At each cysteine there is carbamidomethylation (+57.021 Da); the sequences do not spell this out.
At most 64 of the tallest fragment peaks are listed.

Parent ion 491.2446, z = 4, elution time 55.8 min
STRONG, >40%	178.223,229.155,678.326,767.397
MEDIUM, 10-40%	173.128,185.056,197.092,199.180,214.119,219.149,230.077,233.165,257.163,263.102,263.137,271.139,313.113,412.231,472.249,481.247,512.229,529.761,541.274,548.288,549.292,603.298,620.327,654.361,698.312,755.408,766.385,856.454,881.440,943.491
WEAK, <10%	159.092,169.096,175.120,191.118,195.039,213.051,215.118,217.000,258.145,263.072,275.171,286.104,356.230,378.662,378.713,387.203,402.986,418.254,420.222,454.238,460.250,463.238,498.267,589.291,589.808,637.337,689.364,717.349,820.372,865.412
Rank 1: DNTAK(+114.04)LFDSTTLEHQK (almost certain)
Mods: a diglycine remnant of ubiquitin on K5 | Molecular formula: C83H132N24O31 | Calculated monoisotopic mass: 1960.9490 Da | Protein match: Eukaryotic translation initiation factor 3 subunit I (EIF3I, Q13347) | Protein's organism: Homo sapiens | Observed mass: 1960.949 Da | Order taken from the database: D1-N2, T3-L6, Q15-K16
Ions assigned:
213.05  b(2)-NH3
230.08  b(2)
257.16  y(2)-H2O
258.15  y(2)-NH3
271.14  y(4)++
275.17  y(2)
313.11  b(3)-H2O
412.23  y(3)
420.22  y(7)-NH3++
463.24  y(8)-H2O++
472.25  y(8)++
529.76  y(9)++
541.27  y(4)
603.30  y(10)++
637.34  y(5)-NH3
654.36  y(5)
755.41  y(6)
856.45  y(7)
943.49  y(8)

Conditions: Derived from Homo sapiens. Sample conditions: strain: HEK293T; material: cells; genotype: mysterin wild type overexpression; extract: K-ε-GG ubiquitin remnant peptide enrichment. Enzymatic digestion was performed using trypsin. Instrument = Orbitrap Fusion Lumos; fragmentation = HCD.